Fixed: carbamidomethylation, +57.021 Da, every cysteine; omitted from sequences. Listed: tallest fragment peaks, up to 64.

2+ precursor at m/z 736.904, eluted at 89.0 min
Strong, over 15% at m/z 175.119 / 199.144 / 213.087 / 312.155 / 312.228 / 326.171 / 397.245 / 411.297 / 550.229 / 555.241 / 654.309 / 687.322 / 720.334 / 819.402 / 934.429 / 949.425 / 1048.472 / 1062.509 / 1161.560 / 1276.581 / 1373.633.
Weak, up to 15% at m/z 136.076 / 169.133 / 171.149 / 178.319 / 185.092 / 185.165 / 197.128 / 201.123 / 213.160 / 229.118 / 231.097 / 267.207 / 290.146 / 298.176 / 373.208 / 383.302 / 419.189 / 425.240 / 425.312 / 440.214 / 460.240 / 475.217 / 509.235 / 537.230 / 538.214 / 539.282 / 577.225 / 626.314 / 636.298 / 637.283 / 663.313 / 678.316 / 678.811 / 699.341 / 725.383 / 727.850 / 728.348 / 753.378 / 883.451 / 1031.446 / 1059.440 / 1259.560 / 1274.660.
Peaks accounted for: immonium Y = 136.08; a2 = 171.15; b2 = 199.14; b3 = 312.23; int(IPD) = 326.17; y3 = 373.21; a4 = 383.30; b4 = 411.30; int(VLVI) = 425.31; int(IPDN) = 440.21; y4 = 460.24; y8^2+ = 475.22; int(PDNYS) = 577.23; y8 = 949.43; y9 = 1062.51; y11 = 1274.66
Putative peptide: VVLVIPDNYSPEK
Confidence in the match: 99%
Modifications: none
Calculated monoisotopic mass: 1471.7922 Da
Measured neutral mass: 1471.793 Da
Order not shown by the fragments: P6-Y9, P11-K13
Likely also present: VPDINDVGLMEDR, charge 2, m/z 736.86; its peaks: y1 = 175.12; b2 = 197.13; y2 = 290.15; b3 = 312.16; y3 = 419.19; b4 = 425.24; b5 = 539.28; y4 = 550.23; b6 = 654.31; y5 = 663.31; y6 = 720.33; b7 = 753.38; y7 = 819.40; y8 = 934.43; y9 = 1048.47; y10 = 1161.56; y11 = 1276.58; y12 = 1373.63

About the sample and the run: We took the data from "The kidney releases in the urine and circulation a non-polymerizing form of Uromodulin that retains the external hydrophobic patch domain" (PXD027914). Protease for the digest: trypsin. The fragments were produced by HCD.